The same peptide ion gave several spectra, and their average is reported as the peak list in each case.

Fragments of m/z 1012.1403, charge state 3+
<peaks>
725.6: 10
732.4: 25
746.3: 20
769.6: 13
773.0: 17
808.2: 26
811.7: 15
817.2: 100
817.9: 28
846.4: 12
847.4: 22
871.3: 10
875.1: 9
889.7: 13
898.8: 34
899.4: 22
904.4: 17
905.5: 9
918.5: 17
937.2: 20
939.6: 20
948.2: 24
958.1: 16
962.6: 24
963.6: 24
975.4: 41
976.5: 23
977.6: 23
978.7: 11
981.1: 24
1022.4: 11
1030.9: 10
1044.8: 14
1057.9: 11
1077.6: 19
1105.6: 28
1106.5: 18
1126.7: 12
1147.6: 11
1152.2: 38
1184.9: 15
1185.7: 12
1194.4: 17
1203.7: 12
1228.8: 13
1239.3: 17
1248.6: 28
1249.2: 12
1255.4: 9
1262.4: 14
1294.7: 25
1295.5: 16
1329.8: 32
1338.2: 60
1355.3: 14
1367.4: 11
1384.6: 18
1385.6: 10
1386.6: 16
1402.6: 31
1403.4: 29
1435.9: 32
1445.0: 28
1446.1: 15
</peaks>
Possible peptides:
1. YDVSTTGTGGGGGEYPLQDGFGWTNGVTLK [0.90]
PTMs: none | Formula: C134H196N34O47 | Intensity explained: 36% | Protein: Periplasmic trehalase (treA, P13482) | Residues: 498-527 | Protein's organism: Escherichia coli | Order not fixed by the main ion series: Y1-T6, G7-E14, P16-Q18, D19-F21, T24-L29
What each peak is:
  732.4 y7
  817.2 y15²⁺
  898.8 y16²⁺
  918.5 y8
  975.4 y9
  976.5 y9 13C
  1105.6 y22²⁺ or y10-NH3
  1152.2 b23²⁺
  1184.9 y24²⁺
  1294.7 y12
  1295.5 y12 13C
  1402.6 b15
  1403.4 b15 13C
  1435.9 b29-H2O²⁺ or y29²⁺
  1445.0 b29²⁺

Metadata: The sample was taken from Escherichia coli. Peptide fragmentation: CID. The fragment scans are low resolution (about ±0.5 m/z).